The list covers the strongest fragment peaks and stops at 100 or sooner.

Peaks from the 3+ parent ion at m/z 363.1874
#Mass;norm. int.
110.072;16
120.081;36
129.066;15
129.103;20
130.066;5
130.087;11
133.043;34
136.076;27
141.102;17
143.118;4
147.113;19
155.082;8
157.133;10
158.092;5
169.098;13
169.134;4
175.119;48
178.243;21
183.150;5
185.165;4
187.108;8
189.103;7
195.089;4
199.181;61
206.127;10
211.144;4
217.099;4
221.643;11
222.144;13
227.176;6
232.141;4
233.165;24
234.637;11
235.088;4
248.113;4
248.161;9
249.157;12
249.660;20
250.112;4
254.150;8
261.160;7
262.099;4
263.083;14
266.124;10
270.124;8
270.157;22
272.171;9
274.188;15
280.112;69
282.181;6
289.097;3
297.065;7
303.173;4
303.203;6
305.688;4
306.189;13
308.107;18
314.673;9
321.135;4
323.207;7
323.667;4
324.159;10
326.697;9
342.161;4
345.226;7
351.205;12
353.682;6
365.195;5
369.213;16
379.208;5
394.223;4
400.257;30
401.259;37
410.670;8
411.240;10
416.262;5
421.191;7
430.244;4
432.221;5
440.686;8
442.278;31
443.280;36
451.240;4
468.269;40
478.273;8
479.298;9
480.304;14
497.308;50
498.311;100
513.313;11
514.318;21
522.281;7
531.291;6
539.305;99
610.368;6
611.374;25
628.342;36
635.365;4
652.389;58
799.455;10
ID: GAC[Carbamidomethyl]FLAGHVR, probability 99%
Elemental formula: C47H74N16O12S | Precursor mass error: +1.0 ppm | Intensity explained: 30% | Cleavages seen: 8 of 9 | Precursor neutral mass: 1086.540 Da
Peaks accounted for:
110.072	imm H
120.081	imm F
129.066	b2
133.043	imm C(cam)
158.092	y1-NH3
175.119	y1
206.127	y3(2+)
234.637	y4(2+)
266.124	int. AGH
270.157	y5(2+)
274.188	y2
289.097	b3
326.697	y6(2+)
365.195	int. AGHV
379.208	int. LAGH
394.223	y3-NH3
421.191	int. C[Carbamidomethyl]FL
451.240	y4-NH3
468.269	y4
522.281	y5-NH3
539.305	y5
635.365	y6-NH3
652.389	y6
799.455	y7
Probably mixed in: IPAPLGR (2+, m/z 362.23): b2 211.144, y2 232.141, b3 282.181, y3 345.226, y4 442.278, y5 513.313, y6 610.368

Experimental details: organism=Moorella thermoacetica ATCC 39073. Conditions of this sample: strain: ATCC 39073. Enzyme: trypsin. The instrument was Orbitrap Fusion Lumos, and the fragmentation method was HCD.